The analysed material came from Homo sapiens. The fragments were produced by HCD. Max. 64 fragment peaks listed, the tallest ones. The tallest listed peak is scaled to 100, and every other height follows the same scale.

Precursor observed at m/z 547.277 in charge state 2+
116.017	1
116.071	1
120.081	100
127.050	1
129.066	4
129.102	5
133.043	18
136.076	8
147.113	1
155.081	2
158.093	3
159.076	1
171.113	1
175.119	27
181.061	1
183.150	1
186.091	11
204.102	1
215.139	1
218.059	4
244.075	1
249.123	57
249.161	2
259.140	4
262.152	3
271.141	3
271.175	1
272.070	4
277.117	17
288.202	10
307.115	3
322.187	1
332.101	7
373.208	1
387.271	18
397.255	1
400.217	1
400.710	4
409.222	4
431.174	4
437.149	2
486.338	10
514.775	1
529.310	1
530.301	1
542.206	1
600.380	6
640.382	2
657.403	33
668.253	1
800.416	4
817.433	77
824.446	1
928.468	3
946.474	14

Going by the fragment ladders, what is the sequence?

With a charge of 2+, the precursor at m/z 547.277 amounts to 1092.539 Da as a neutral molecule.

y series from the C-terminal end, starting value H2O + H+ (19.018):
y1 175.119: +156.101 = R
y2 288.202: +113.083 = L/I
y3 387.271: +99.069 = V
y4 486.338: +99.067 = V
y5 600.380: +114.042 = N
y6 657.403: +57.023 = G
y7 817.433: +160.030 = C(+57.02)
y8 946.474: +129.041 = E
Delta (MH+ - last y): 147.07 = F

b series, N-terminal residue first, counted from a proton (1.007):
b2 277.117: +276.110 = perhaps E + F (order unknown)
b3 437.149: +160.032 = C(+57.02)

matched_peptide = FEC(cam)GNVVLR; calculated_mass = 1092.539 Da. The steps do not tell L from I, so the letters chosen there are not shown by the ladders.

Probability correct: 0.99
Fragment assignments: imm. F at 120.081 | imm. C(cam) at 133.043 | y1-NH3 at 158.093 | y1 at 175.119 | internal C(cam)G at 218.059 | a2 at 249.123 | internal GNV at 271.141 | y2-NH3 at 271.175 | b2 at 277.117 | y2 at 288.202 | internal C(cam)GN at 332.101 | y3 at 387.271 | y7-NH3²⁺ at 400.710 | y7²⁺ at 409.222 | b3 at 437.149 | y4 at 486.338 | y5 at 600.380 | y6-NH3 at 640.382 | y6 at 657.403 | y7 at 817.433 | y8-H2O at 928.468 | y8 at 946.474